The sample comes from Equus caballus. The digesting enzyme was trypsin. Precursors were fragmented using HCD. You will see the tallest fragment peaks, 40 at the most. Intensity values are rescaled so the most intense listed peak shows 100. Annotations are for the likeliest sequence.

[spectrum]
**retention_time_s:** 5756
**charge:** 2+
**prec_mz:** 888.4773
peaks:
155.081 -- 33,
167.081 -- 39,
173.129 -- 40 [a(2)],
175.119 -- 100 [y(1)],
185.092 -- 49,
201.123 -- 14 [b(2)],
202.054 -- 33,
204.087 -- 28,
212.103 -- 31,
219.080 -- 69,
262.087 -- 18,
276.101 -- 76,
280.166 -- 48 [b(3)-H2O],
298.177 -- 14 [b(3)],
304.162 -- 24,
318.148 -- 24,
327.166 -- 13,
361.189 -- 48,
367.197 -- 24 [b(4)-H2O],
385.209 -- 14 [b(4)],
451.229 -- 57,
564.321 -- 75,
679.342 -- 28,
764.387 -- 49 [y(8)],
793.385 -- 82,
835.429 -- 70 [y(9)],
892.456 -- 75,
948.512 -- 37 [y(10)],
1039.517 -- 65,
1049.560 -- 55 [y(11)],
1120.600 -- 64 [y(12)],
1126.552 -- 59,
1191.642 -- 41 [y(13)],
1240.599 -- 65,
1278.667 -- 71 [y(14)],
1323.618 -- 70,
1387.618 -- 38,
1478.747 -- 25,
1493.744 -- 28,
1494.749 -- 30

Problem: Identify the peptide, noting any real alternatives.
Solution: SLPSLSAATLASLGGTSSR, 99%

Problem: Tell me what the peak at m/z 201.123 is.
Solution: Peak m/z 201.123 -> b(2): the first 2 residues (SL), charge 1+.